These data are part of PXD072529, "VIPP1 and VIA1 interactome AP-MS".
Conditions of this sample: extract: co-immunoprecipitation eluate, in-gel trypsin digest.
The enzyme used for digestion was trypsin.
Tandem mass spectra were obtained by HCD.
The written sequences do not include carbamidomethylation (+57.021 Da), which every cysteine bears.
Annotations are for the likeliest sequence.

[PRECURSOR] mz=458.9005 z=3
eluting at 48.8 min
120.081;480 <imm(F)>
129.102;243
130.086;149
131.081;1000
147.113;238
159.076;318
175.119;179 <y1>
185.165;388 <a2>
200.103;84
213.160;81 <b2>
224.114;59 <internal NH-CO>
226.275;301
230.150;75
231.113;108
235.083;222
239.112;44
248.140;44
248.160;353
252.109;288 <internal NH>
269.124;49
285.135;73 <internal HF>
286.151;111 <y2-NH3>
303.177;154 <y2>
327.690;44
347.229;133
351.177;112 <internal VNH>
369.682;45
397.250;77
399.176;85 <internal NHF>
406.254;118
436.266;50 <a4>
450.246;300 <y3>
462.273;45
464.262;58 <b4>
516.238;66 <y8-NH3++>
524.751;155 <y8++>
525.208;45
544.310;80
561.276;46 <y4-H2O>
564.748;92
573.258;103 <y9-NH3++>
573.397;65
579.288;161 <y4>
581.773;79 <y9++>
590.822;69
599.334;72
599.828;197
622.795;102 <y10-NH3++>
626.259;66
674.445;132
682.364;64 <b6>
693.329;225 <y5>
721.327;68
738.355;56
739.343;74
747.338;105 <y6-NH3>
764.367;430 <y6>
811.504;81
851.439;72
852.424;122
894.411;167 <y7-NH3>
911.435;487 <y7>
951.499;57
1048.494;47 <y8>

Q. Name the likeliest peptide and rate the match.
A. LVNHFANEFQR 0.99

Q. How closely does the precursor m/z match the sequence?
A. Calculated m/z 458.9020 implies an error of -3.2 ppm.